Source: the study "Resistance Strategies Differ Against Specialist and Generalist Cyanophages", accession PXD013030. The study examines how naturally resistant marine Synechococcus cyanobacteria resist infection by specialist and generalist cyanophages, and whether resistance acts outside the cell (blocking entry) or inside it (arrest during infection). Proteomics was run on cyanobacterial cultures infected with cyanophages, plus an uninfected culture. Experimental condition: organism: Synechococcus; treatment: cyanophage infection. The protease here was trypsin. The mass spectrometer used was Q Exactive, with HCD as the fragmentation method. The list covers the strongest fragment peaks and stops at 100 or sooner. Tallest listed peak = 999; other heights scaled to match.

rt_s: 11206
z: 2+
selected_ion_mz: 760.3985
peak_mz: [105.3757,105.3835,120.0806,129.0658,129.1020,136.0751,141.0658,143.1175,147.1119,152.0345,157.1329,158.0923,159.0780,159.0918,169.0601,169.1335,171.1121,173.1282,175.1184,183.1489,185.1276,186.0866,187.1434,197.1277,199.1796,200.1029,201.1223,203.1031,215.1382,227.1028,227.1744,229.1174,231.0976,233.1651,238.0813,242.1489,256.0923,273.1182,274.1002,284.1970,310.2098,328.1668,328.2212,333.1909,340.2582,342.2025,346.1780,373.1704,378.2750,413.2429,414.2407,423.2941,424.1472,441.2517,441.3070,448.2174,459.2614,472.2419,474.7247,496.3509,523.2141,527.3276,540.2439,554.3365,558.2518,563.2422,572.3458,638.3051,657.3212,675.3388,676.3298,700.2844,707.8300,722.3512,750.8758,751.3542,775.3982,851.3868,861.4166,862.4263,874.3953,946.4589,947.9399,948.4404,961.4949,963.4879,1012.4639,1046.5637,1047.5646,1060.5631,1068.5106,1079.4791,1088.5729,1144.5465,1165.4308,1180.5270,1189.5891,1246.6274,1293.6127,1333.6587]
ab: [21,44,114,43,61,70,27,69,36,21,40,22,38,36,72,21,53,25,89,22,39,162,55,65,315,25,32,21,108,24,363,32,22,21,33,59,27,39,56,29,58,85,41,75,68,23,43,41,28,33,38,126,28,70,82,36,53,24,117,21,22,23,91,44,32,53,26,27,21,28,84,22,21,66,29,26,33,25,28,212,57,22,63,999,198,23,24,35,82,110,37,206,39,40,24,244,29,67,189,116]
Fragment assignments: [(948.4404, "y8"), (227.1744, "b2"), (199.1796, "a2"), (1180.5270, "y10"), (1079.4791, "y9"), (1293.6127, "y11"), (423.2941, "b4-H2O"), (474.7247, "y8++"), (215.1382, "LT internal"), (540.2439, "y9++"), (175.1184, "y1"), (328.1668, "LTM-H2O internal"), (441.3070, "b4"), (340.2582, "b3"), (722.3512, "y6"), (197.1277, "LT-H2O internal"), (310.2098, "ILT-H2O internal"), (187.1434, "LT-CO internal"), (459.2614, "ILTM internal"), (554.3365, "b5-H2O"), (346.1780, "LTM internal"), (328.2212, "ILT internal"), (201.1223, "SI internal"), (638.3051, "y11-H2O++"), (572.3458, "b5"), (173.1282, "SI-CO internal"), (851.3868, "y7"), (227.1028, "PE internal"), (158.0923, "y1-NH3")]
Best candidate: LILTMPESMSIER
Reliability: very strong, 99%
Modified residues: none
Molecular formula: C65H114N16O21S2
Theoretical neutral mass: 1518.7786 Da
Precursor error: +2.5 ppm
Cleavages seen: 7 of 12
Order not fixed by the main ion series: S8-E12